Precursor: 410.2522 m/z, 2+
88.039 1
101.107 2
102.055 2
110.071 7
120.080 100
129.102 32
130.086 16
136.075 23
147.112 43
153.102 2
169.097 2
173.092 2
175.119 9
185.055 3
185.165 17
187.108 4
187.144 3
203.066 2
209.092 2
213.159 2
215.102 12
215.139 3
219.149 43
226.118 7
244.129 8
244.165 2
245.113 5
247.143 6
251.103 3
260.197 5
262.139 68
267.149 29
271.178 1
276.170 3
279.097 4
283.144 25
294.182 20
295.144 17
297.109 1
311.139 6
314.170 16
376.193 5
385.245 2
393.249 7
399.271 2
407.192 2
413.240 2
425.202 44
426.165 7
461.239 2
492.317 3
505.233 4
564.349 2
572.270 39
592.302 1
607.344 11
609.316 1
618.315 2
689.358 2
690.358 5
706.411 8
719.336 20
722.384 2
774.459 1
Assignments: y1 (147.112); y2 (294.182); y3 (393.249); y4 (492.317); y5 (607.344); y6 (706.411); b2 (213.159); y1-H2O (129.102); y1-NH3 (130.086); y2-H2O (276.170); a2 (185.165); internal-VDV (314.170); internal-VDVV (413.240); internal-DVVF (461.239); imm(D) (88.039); imm(K) (101.107); imm(F) (120.080)
Peptide candidates:
1. IVDVVFK 99%
Modifications: none
Matched intensity: 39%
Backbone bonds with an ion: 6 of 6
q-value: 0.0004
Observed mass: 818.490 Da
Order taken from the database: none

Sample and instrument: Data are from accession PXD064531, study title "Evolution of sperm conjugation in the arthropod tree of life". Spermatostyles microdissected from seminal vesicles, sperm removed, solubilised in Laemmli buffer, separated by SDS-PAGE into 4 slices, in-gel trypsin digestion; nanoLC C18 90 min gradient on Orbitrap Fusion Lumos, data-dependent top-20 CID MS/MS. Recorded for this sample: organism: Cuerna striata; material: spermatostyles (pooled from several males); extract: SDS-PAGE gel slice, in-gel tryptic digest; fraction: gel slice 2. The digest was prepared with trypsin. For these measurements the instrument was Orbitrap Fusion Lumos.